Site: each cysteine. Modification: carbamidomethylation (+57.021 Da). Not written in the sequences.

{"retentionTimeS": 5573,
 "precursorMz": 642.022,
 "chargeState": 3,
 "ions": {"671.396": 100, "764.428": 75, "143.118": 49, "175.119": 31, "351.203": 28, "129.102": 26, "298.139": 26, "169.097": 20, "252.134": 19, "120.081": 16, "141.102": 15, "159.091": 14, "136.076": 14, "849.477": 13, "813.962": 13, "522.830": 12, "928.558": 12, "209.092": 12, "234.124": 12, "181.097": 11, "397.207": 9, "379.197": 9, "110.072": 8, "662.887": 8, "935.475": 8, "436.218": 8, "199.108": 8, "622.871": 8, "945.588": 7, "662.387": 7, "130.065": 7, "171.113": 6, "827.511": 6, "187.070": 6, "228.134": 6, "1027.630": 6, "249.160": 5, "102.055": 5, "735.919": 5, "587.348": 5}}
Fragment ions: 671.40 (y12(2+)), 764.43 (y14(2+)), 143.12 (internal AV-CO), 175.12 (y1), 298.14 (b3), 169.10 (internal PA), 141.10 (internal PA-CO), 849.48 (y16(2+)), 813.96 (y15(2+)), 522.83 (y9(2+)), 928.56 (y8-NH3), 209.09 (b2-H2O), 397.21 (b4), 379.20 (b4-H2O), 662.89 (y12-NH3(2+)), 436.22 (b5-H2O), 199.11 (a2), 622.87 (y11(2+)), 945.59 (y8), 662.39 (y12-H2O(2+)), 171.11 (internal AV), 827.51 (y7-NH3), 187.07 (internal GE), 228.13 (internal AVG), 1027.63 (y9-NH3), 102.06 (a1), 735.92 (y13(2+)), 587.35 (y10(2+))
Candidate sequences:
1) EPAVGEPAEVTTTVLVRR, 0.99
Mods: none
Calculated monoisotopic mass: 1923.0425 Da
Cleavages seen: 10 of 17
Protein: Intercellular adhesion molecule 1 (ICAM1, P05362)
Residues: 160-177
Organism: Homo sapiens

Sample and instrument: The sample was obtained from Homo sapiens. Sample details: material: primary fibroblasts; treatment: interleukin 1-beta; extract: cytoplasmic fraction; method: Q Exactive, data-dependent, label-free. Proteins were digested with trypsin. Precursors were fragmented using HCD.